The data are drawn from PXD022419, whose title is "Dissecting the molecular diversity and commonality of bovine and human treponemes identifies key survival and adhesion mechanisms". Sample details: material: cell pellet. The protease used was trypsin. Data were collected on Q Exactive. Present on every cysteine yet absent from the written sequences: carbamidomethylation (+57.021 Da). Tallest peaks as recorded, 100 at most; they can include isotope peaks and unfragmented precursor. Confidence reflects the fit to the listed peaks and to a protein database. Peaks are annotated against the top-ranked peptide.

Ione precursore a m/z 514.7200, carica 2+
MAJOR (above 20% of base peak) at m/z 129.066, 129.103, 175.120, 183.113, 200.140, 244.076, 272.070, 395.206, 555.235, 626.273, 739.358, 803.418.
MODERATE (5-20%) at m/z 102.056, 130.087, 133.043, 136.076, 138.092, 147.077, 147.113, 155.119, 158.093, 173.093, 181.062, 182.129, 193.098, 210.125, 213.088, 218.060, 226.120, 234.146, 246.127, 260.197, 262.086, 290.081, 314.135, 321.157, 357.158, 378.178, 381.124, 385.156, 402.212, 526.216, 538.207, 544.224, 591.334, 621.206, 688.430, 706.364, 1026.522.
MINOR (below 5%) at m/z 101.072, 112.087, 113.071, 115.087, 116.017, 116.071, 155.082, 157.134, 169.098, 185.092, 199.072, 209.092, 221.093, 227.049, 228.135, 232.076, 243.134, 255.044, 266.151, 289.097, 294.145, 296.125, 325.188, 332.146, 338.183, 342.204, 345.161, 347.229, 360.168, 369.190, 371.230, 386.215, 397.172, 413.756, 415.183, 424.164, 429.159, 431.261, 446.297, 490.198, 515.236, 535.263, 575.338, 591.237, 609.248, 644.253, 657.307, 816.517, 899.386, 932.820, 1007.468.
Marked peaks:
- 175.120: y1 +R
- 338.183: y2 +Y
- 395.206: y3 +G
- 555.235: y4 +C
- 626.273: y5 +A
- 739.358: y6 +L
- 899.386: y7 +C
- 290.081: b2 +EC
- 158.093: y1-NH3
- 321.157: y2-NH3
- 378.178: y3-NH3
- 538.207: y4-NH3
- 609.248: y5-NH3
- 272.070: b2-H2O
- 385.156: b3-H2O
- 102.056: a1
- 262.086: a2
- 193.098: int GY-CO
- 218.060: int CG
- 221.093: int GY
- 232.076: int AC
- 289.097: int ACG
- 345.161: int CLA
- 381.124: int CGY
- 112.087: imm. R-NH3
- 133.043: imm. C(cam)
- 136.076: imm. Y
Rank 1: ECLACGYR
Conf.: 99%
Not ruled out: -
Theoretical neutral mass: 1027.4215 Da
Precursor error: +3.8 ppm
Source protein: Transcriptional repressor NrdR (nrdR, A0A0B7H174)
Location: 30-37
Probably co-isolated: VNKLEVLSK, 2+, precursor 515.32. Ions: y1 147.113, y2 234.146, y3 347.229, y4 446.297, y5 575.338, y6 688.430, y7 816.517